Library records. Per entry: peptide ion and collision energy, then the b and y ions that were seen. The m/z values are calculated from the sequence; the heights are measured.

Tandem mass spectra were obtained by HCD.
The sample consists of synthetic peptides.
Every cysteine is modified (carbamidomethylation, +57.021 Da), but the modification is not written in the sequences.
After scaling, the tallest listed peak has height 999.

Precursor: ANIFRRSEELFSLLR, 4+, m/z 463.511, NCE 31
175.119   160 <y1>
186.087   9 <b2>
201.147   23 <y3²⁺>
288.203   276 <y2>
318.197   20 <y5²⁺>
368.525   21 <b9³⁺>
401.287   224 <y3>
487.762   38 <b8²⁺>
488.319   512 <y4>
552.283   999 <b9²⁺>
594.000   18 <y14³⁺>
608.825   640 <b10²⁺>
635.388   80 <y5>
682.359   172 <b11²⁺>
725.875   63 <b12²⁺>

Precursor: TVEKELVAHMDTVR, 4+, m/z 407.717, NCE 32
175.119   276 <y1>
201.123   369 <b2>
274.187   44 <y2>
375.235   370 <y3>
379.684   759 <y6²⁺>
415.203   582 <y7²⁺>
433.568   78 <y11³⁺>
464.737   321 <y8²⁺>
490.262   529 <y4>
509.605   45 <y13³⁺>
521.279   206 <y9²⁺>
585.800   220 <y10²⁺>
587.304   79 <b5>
621.302   999 <y5>
649.848   130 <y11²⁺>
714.369   60 <y12²⁺>
758.361   404 <y6>
829.398   438 <y7>
928.467   185 <y8>
1041.551   41 <y9>
1170.594   35 <y10>

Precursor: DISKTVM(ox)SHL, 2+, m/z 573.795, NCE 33
132.102   93 <y1>
229.118   621 <b2>
269.161   447 <y2>
316.150   150 <b3>
356.193   322 <y3>
416.223   270 <y7²⁺>
444.245   75 <b4>
459.739   999 <y8²⁺>
503.228   273 <y4>
508.247   338 <b9²⁺>
516.281   247 <y9²⁺>
545.293   138 <b5>
602.297   256 <y5>
644.361   53 <b6>
703.344   690 <y6>
791.397   67 <b7>
831.439   162 <y7>
878.429   48 <b8>
918.471   446 <y8>
1015.488   11 <b9>

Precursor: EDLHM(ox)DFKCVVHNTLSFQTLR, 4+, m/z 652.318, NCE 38
175.119   365 <y1>
245.077   136 <b2>
288.203   117 <y2>
332.692   21 <y5²⁺>
358.161   37 <b3>
389.251   360 <y3>
464.209   33 <b11³⁺>
495.220   135 <b4>
517.309   373 <y4>
608.825   82 <y10²⁺>
664.378   397 <y5>
751.410   999 <y6>
757.282   95 <b6>
787.909   37 <y13²⁺>
864.494   421 <y7>
965.541   297 <y8>
1079.584   240 <y9>
1216.643   107 <y10>

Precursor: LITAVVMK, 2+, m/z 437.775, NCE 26
147.113   33 <y1>
227.175   196 <b2>
278.153   120 <y2>
324.691   11 <y6²⁺>
328.223   16 <b3>
377.222   100 <y3>
399.260   3 <b4>
476.290   56 <y4>
498.329   3 <b5>
547.327   77 <y5>
648.375   999 <y6>
761.459   93 <y7>

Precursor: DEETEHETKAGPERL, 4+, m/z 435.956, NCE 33
132.102   217 <y1>
245.077   541 <b2>
257.653   540 <y4²⁺>
286.164   210 <y5²⁺>
288.203   142 <y2>
321.682   122 <y6²⁺>
374.119   30 <b3>
379.872   727 <y10³⁺>
385.730   196 <y7²⁺>
422.886   178 <y11³⁺>
436.253   565 <y8²⁺>
456.569   902 <y12³⁺>
499.583   380 <y13³⁺>
500.775   301 <y9²⁺>
514.298   507 <y4>
542.597   34 <y14³⁺>
569.304   507 <y10²⁺>
571.320   999 <y5>
633.826   148 <y11²⁺>
642.357   836 <y6>
684.349   154 <y12²⁺>
727.307   45 <b13²⁺>
770.452   63 <y7>
871.500   94 <y8>
1000.542   44 <y9>

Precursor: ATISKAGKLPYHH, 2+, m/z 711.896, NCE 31
156.077   999 <y1>
173.092   129 <b2>
293.136   249 <y2>
373.208   133 <b4>
501.303   101 <b5>
525.796   129 <y9²⁺>
553.252   720 <y4>
569.312   269 <y10²⁺>
572.340   184 <b6>
625.854   203 <y11²⁺>
634.362   544 <b12²⁺>
666.336   89 <y5>
676.378   87 <y12²⁺>
851.452   361 <y7>
870.541   300 <b9>
922.489   644 <y8>
1050.584   119 <y9>
1137.616   318 <y10>
1267.716   435 <b12>

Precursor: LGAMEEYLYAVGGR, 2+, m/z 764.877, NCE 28
171.113   246 <b2>
175.119   244 <y1>
232.140   84 <y2>
242.150   744 <b3>
289.162   516 <y3>
373.190   91 <b4>
388.230   239 <y4>
459.267   504 <y5>
502.233   102 <b5>
622.331   999 <y6>
631.276   100 <b6>
735.415   588 <y7>
794.339   156 <b7>
898.478   786 <y8>
907.423   100 <b8>
1027.521   749 <y9>
1156.563   740 <y10>
1287.604   245 <y11>
1415.662   92 <y13>

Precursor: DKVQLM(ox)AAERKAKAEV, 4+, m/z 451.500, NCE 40
118.086   999 <y1>
236.132   78 <b4²⁺>
244.129   993 <b2>
247.129   75 <y2>
343.198   859 <b3>
401.251   71 <y7²⁺>
446.261   539 <y4>
453.247   264 <b12³⁺>
465.772   75 <y8²⁺>
471.256   576 <b4>
501.291   252 <y9²⁺>
536.809   385 <y10²⁺>
584.340   371 <b5>
610.327   175 <y11²⁺>
645.393   194 <y6>

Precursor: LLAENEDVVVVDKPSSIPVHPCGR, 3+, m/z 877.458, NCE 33
175.119   35 <y1>
227.175   657 <b2>
232.140   27 <y2>
298.213   242 <b3>
313.645   71 <y5²⁺>
392.171   19 <y3>
411.706   128 <y7²⁺>
427.255   44 <b4>
489.224   670 <y4>
555.280   8 <y10²⁺>
603.806   124 <y11²⁺>
626.283   193 <y5>
667.854   212 <y12²⁺>
670.341   27 <b6>
725.351   115 <y6>
725.367   115 <y13²⁺>
774.901   108 <y14²⁺>
785.368   77 <b7>
822.404   999 <y7>
824.435   237 <y15²⁺>
873.970   153 <y16²⁺>
884.436   44 <b8>
923.504   87 <y17²⁺>
935.488   62 <y8>
981.017   97 <y18²⁺>
983.504   29 <b9>
1022.520   46 <y9>
1045.539   67 <y19²⁺>
1082.573   10 <b10>
1102.560   107 <y20²⁺>
1109.552   71 <y10>
1167.081   77 <y21²⁺>
1202.600   186 <y22²⁺>
1206.605   806 <y11>
1259.142   19 <y23²⁺>
1334.700   189 <y12>
1449.727   134 <y13>
1548.795   107 <y14>
1647.864   62 <y15>
1746.932   25 <y16>

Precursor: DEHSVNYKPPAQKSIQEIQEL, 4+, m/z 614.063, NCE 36
132.102   999 <y1>
245.077   55 <b2>
261.145   94 <y2>
382.136   293 <b3>
389.203   29 <y3>
469.168   212 <b4>
487.222   54 <b8²⁺>
535.749   122 <b9²⁺>
565.621   30 <b15³⁺>
568.236   141 <b5>
584.275   27 <b10²⁺>
591.324   28 <y15³⁺>
608.308   98 <b16³⁺>
619.794   62 <b11²⁺>
651.322   137 <b17³⁺>
662.362   48 <y17³⁺>
682.279   182 <b6>
683.823   145 <b12²⁺>
689.016   75 <b18³⁺>
747.870   34 <b13²⁺>
845.342   234 <b7>
847.928   44 <b15²⁺>
911.958   51 <b16²⁺>
973.437   120 <b8>
976.479   58 <b17²⁺>

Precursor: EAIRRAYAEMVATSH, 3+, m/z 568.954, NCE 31
156.077   999 <y1>
201.087   18 <b2>
243.109   182 <y2>
313.690   13 <b5²⁺>
344.156   60 <y3>
415.194   53 <y4>
430.741   12 <b7²⁺>
466.259   19 <b8²⁺>
514.262   36 <y5>
530.780   103 <b9²⁺>
596.301   105 <b10²⁺>
618.296   26 <y11²⁺>
645.302   38 <y6>
645.835   137 <b11²⁺>
681.353   262 <b12²⁺>
731.877   292 <b13²⁺>
752.888   46 <y13²⁺>
775.393   566 <b14²⁺>

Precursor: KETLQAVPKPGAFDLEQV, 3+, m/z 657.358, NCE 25
118.086   204 <y1>
246.145   321 <y2>
300.671   29 <b5²⁺>
336.190   121 <b6²⁺>
375.187   35 <y3>
385.724   166 <b7²⁺>
472.277   32 <b4>
600.335   77 <b5>
600.817   42 <y11²⁺>
610.854   17 <b12²⁺>
671.372   305 <b6>
684.388   49 <b13²⁺>
741.901   709 <b14²⁺>
770.441   504 <b7>
798.443   600 <b15²⁺>
862.965   999 <b16²⁺>
867.493   13 <b8>
926.994   487 <b17²⁺>
975.478   18 <y9>
995.588   14 <b9>
1200.626   32 <y11>

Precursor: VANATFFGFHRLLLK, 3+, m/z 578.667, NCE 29
147.113   505 <y1>
171.113   740 <b2>
187.144   153 <y3²⁺>
260.197   154 <y2>
285.156   160 <b3>
565.845   86 <y9²⁺>
604.309   95 <b6>
639.380   281 <y10²⁺>
642.466   56 <y5>
681.359   220 <b12²⁺>
689.903   396 <y11²⁺>
725.422   353 <y12²⁺>
737.901   77 <b13²⁺>
782.443   999 <y13²⁺>
817.962   474 <y14²⁺>
983.615   89 <y8>
1130.683   70 <y9>